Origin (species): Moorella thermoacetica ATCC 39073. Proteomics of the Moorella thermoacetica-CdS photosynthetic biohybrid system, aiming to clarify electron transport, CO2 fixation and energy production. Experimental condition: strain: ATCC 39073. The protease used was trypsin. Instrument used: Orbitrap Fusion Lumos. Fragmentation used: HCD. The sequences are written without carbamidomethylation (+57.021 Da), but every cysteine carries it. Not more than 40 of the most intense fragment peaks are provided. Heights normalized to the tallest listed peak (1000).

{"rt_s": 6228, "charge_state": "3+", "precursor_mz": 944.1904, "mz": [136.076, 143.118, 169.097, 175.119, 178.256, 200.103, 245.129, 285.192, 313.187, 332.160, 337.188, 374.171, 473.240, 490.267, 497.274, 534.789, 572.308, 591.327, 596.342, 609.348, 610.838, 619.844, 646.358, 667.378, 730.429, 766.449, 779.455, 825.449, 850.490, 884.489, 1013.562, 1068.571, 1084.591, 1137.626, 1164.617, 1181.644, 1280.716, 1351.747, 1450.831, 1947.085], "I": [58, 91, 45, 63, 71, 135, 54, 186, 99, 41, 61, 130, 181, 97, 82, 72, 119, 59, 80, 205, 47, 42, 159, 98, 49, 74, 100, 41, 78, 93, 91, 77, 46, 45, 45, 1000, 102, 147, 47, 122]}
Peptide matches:
- AAGIPFEVVPGVTAAVAVPAYAGIPVTHR, 0.99
Modifications: none; Theoretical neutral mass: 2829.5541 Da; Error: -1.7 ppm; Intensity explained: 78%; Cleavages seen: 14 of 28; Precursor neutral mass: 2829.549 Da
Fragment matches: y11 = 1181.644; y5 = 609.348; a4 = 285.192; internal PFEV = 473.240; y13 = 1351.747; b3 = 200.103; internal PFE = 374.171; y20 = 1947.085; internal PFEVV = 572.308; y12 = 1280.716; y7 = 779.455; b4 = 313.187; y13-H2O 2+ = 667.378; b9 = 884.489; y9 = 1013.562; internal PGVTAA = 497.274; y8 = 850.490; y1 = 175.119; y11 2+ = 591.327; immonium Y = 136.076; internal PF = 245.129; y14 = 1450.831; y10 = 1084.591; b12 = 1137.626; y11-NH3 = 1164.617; internal PA = 169.097; internal PAY = 332.160